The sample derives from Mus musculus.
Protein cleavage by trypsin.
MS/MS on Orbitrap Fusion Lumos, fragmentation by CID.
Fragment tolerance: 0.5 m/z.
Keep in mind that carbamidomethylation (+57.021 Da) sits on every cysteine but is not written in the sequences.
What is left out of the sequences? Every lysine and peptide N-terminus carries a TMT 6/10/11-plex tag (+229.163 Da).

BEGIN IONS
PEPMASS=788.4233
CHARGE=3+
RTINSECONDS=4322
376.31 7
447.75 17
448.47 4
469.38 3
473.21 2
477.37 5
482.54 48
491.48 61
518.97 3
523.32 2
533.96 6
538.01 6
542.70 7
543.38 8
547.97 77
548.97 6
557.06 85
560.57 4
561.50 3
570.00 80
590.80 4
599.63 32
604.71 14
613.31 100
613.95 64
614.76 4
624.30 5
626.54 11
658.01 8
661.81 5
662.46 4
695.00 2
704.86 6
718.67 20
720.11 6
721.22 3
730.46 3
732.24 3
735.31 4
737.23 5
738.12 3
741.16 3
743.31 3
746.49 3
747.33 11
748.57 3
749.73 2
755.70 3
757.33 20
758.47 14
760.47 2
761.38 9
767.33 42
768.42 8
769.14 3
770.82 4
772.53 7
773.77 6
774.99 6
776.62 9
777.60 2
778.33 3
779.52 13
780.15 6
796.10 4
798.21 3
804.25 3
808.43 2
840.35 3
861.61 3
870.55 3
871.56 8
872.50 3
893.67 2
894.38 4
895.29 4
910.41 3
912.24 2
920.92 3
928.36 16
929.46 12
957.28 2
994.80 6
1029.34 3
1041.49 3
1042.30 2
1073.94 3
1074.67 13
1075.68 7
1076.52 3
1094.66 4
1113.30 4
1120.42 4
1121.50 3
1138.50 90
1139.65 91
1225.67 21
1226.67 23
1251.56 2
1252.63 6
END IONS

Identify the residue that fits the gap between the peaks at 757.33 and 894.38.
For a gap of 137.05, the match is histidine (H), with residue mass 137.06.

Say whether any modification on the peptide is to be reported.
Yes. Reportable: oxidation on M16.

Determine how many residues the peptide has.
Number of residues: 17.

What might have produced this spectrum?
DISLVHSMIPLGSCTM[+15.9949]K
Reliability: near certain

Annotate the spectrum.
mz,ion
376.31,y1
523.32,y2
624.30,y3
928.36,y6
1041.49,y7
1138.50,y8
570.00,y8^2
1251.56,y9
626.54,y9^2
757.33,b5
894.38,b6
447.75,b6^2
491.48,b7^2
557.06,b8^2
1225.67,b9
613.31,b9^2
718.67,b11^2
747.33,b12^2
767.33,y4-17
547.97,b8-18^2
604.71,b9-18^2 or b9-17^2
768.42,y4-17+i
1042.30,y7+i

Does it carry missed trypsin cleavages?
The peptide contains none.

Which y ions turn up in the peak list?
y1, y2, y3, y6, y7, y8 and y9.